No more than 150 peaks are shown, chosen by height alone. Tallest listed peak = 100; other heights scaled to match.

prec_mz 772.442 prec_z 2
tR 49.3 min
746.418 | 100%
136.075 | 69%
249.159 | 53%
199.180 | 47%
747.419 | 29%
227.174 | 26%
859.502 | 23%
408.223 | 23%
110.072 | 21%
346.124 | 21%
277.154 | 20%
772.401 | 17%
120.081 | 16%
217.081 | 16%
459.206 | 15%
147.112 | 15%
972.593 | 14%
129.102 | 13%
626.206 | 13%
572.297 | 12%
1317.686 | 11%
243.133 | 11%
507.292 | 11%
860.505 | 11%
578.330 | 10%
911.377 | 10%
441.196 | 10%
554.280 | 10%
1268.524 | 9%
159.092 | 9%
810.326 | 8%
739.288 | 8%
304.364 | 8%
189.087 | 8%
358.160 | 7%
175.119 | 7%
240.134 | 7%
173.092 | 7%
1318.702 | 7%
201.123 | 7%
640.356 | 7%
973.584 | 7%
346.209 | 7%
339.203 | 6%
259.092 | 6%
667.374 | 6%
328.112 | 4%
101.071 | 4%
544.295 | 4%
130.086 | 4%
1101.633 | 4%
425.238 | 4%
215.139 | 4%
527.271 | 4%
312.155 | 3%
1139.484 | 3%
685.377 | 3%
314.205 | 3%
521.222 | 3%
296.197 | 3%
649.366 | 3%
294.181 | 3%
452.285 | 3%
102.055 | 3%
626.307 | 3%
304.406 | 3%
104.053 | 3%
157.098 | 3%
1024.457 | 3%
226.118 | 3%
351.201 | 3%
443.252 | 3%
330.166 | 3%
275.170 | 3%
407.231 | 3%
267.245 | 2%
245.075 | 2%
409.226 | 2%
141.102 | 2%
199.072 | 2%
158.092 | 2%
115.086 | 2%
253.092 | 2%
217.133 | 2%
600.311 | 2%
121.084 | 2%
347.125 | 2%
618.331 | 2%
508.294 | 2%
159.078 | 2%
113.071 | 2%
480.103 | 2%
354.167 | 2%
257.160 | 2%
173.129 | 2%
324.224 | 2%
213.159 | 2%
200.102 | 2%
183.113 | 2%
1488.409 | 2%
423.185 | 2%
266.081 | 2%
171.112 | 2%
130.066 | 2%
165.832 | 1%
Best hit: LLSEELLPAAVGGFK
Confidence: 99%
Bond coverage: 13 of 14 | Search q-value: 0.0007 | Protein: Amine oxidase domain-containing protein (PCOR1329_LOCUS83598, A0ABN9Y8W4)
Fragment matches:
102.055  E immonium
120.081  F immonium
121.084  F immonium isotope
129.102  y1-H2O
130.086  y1-NH3
147.112  y1
157.098  int VG
171.112  int AV
173.129  int LS-CO
183.113  int LS-H2O
189.087  int SE-CO
199.072  int SE-H2O
199.180  a2
201.123  int LS
215.139  int EL-CO
217.081  int SE
227.174  b2
240.134  int PAA
243.133  int EL
259.092  int EE
277.154  y2-NH3
294.181  y2
296.197  b3-H2O
312.155  int LSE-H2O
314.205  b3
328.112  int SEE-H2O
330.166  int LSE
339.203  int PAAV
346.124  int SEE
347.125  int SEE isotope
351.201  y3
408.223  y4
409.226  y4 isotope
425.238  b4-H2O
443.252  b4
459.206  int LSEE
507.292  y5
508.294  y5 isotope
544.295  a5
554.280  b5-H2O
572.297  b5
578.330  y6
649.366  y7
667.374  b6-H2O
685.377  b6
746.418  y8
747.419  y8 isotope
859.502  y9
860.505  y9 isotope
972.593  y10
1101.633  y11
1317.686  y13

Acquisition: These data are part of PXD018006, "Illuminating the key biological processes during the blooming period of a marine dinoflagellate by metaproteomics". Origin (species): Prorocentrum donghaiense. Recorded for this sample: material: cells (field phytoplankton); setting: coastal sea, dinoflagellate bloom area; extract: tryptic peptides, high-pH reversed-phase fraction. Proteolysis: trypsin. Setup: Q Exactive HF, HCD.